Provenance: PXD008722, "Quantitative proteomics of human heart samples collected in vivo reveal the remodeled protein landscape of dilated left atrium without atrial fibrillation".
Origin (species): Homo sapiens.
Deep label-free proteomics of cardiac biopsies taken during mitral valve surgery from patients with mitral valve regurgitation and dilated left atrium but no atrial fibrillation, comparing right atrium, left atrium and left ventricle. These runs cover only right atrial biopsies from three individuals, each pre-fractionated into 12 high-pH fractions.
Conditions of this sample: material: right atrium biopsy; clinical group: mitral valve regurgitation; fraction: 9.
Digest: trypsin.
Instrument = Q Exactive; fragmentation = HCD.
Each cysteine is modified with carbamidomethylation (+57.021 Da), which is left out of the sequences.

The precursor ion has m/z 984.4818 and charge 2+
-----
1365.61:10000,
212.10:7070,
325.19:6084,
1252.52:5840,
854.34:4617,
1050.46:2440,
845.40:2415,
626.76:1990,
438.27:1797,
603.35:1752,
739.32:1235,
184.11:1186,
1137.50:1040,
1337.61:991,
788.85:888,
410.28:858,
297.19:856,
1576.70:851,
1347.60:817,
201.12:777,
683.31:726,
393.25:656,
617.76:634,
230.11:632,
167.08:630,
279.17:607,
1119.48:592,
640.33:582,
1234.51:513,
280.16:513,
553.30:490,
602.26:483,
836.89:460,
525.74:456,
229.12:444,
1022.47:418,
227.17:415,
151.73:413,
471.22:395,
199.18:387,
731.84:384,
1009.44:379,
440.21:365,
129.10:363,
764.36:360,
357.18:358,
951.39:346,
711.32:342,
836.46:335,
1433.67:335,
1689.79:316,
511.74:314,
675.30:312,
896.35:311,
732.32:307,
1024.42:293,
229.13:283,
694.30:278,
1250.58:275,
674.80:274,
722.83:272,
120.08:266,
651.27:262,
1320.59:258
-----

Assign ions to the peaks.
120.08 Imm-F; 184.11 internal PN-CO; 199.18 internal LL-CO; 201.12 a2; 212.10 internal PN; 227.17 internal LL; 229.12 b2; 279.17 y2; 325.19 internal LPN; 357.18 b3; 438.27 internal LPNL; 440.21 internal DLPN; 471.22 b4; 525.74 b9^2; 602.26 b5; 603.35 y5; 617.76 b11-H2O^2; 626.76 b11^2; 674.80 b12-NH3^2; 675.30 b12-NH3^2 13C; 683.31 b12^2; 711.32 a6; 722.83 b13-H2O^2; 731.84 b13^2; 739.32 b6; 788.85 b14^2; 836.89 b15-NH3^2; 845.40 b15^2; 854.34 b7; 951.39 b8; 1022.47 a9; 1050.46 b9; 1119.48 b10-H2O; 1137.50 b10; 1234.51 b11-H2O; 1252.52 b11; 1337.61 a12; 1347.60 b12-H2O; 1365.61 b12; 1576.70 b14; 1689.79 b15

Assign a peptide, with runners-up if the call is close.
DIQNMHDPVSDLPNLLF
Estimated confidence: 0.99

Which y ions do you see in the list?
y2 and y5.